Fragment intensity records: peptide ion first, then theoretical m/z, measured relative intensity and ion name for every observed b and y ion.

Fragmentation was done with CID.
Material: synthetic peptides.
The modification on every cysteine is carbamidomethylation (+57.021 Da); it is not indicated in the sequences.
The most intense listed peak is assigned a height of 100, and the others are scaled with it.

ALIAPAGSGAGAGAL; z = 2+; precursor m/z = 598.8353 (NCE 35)
828.421; I=100.00 = y11
369.250; I=40.99 = b4
899.458; I=39.99 = y12
298.213; I=26.00 = b3
516.278; I=14.00 = y7
681.393; I=12.00 = b8
1065.569; I=11.00 = b14
937.510; I=10.00 = b12
537.340; I=8.00 = b6
660.331; I=8.00 = y9
809.452; I=8.00 = b10
994.532; I=6.00 = b13
185.128; I=4.00 = b2
388.219; I=4.00 = y5
260.160; I=3.00 = y3
466.302; I=2.00 = b5
731.368; I=2.00 = y10
866.473; I=2.00 = b11
203.139; I=1.00 = y2
459.256; I=1.00 = y6
738.414; I=1.00 = b9

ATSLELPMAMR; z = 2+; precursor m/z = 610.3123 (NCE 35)
605.290; I=100.00 = y5
718.374; I=56.98 = y6
847.416; I=54.00 = y7
524.270; I=27.00 = y9++
502.251; I=25.00 = b5
1047.533; I=16.00 = y9
960.501; I=10.00 = y8
373.208; I=9.00 = b4
843.428; I=8.00 = b8
306.159; I=6.00 = y2
377.197; I=6.00 = y3
574.794; I=6.00 = y10++
508.237; I=5.00 = y4
615.335; I=5.00 = b6
914.465; I=5.00 = b9
1045.506; I=5.00 = b10
303.149; I=4.00 = y5++
260.124; I=2.00 = b3
712.388; I=2.00 = b7
175.119; I=1.00 = y1
424.212; I=1.00 = y7++

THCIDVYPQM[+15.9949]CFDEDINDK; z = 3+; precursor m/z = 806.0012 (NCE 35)
764.308; I=100.00 = y12++
889.387; I=49.00 = b7
845.840; I=24.00 = y13++
726.324; I=14.00 = b6
1020.910; I=9.00 = b16++
784.820; I=5.00 = b12++
848.363; I=5.00 = y7
1155.462; I=5.00 = y9
651.753; I=4.00 = y10++
376.183; I=3.00 = y3
604.294; I=3.00 = y5
631.271; I=3.00 = b10++
711.286; I=3.00 = b11++
733.336; I=3.00 = y6
906.855; I=3.00 = b14++
995.432; I=3.00 = y8
1077.932; I=3.00 = b17++
627.255; I=2.00 = b5
964.368; I=2.00 = b15++
1114.499; I=2.00 = b9
1135.445; I=2.00 = b18++
1302.498; I=2.00 = y10
489.267; I=1.00 = y4
557.753; I=1.00 = b9++
578.235; I=1.00 = y9++
842.334; I=1.00 = b13++
1527.609; I=1.00 = y12

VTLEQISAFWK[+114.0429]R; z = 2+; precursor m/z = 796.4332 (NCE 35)
908.474; I=100.00 = y6
750.405; I=43.99 = y4
603.336; I=38.99 = y3
821.442; I=31.01 = y5
1021.558; I=31.01 = y7
696.375; I=21.00 = y10++
1149.616; I=20.00 = y8
684.393; I=16.00 = b6
417.257; I=13.00 = y2
571.309; I=8.00 = b5
639.833; I=8.00 = y9++
771.425; I=8.00 = b7
989.530; I=8.00 = b9
746.899; I=7.00 = y11++
1278.659; I=7.00 = y9
443.250; I=6.00 = b4
842.462; I=6.00 = b8
1417.747; I=5.00 = b11
1175.609; I=4.00 = b10
511.283; I=3.00 = y7++
575.312; I=3.00 = y8++
1391.743; I=2.00 = y10

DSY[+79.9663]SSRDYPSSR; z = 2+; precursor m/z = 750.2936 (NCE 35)
609.299; I=100.00 = y5
891.288; I=87.01 = b7
692.780; I=79.00 = y11++
446.096; I=30.00 = b3
1054.351; I=27.00 = b8
776.261; I=15.00 = b6
527.749; I=10.00 = y9++
724.326; I=8.00 = y6
649.264; I=5.00 = y10++
484.233; I=4.00 = y8++
349.183; I=2.00 = y3
262.151; I=1.00 = y2
619.722; I=1.00 = b10++

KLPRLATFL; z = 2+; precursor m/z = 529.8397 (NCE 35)
817.493; I=100.00 = y7
464.292; I=28.00 = b8++
930.577; I=18.01 = y8
679.461; I=8.00 = b6
242.186; I=7.00 = b2
279.170; I=5.00 = y2
451.255; I=5.00 = y4
409.250; I=4.00 = y7++
927.577; I=4.00 = b8
465.792; I=3.00 = y8++
780.509; I=3.00 = b7
380.218; I=2.00 = y3
390.758; I=2.00 = b7++
495.340; I=2.00 = b4
608.424; I=1.00 = b5
720.440; I=1.00 = y6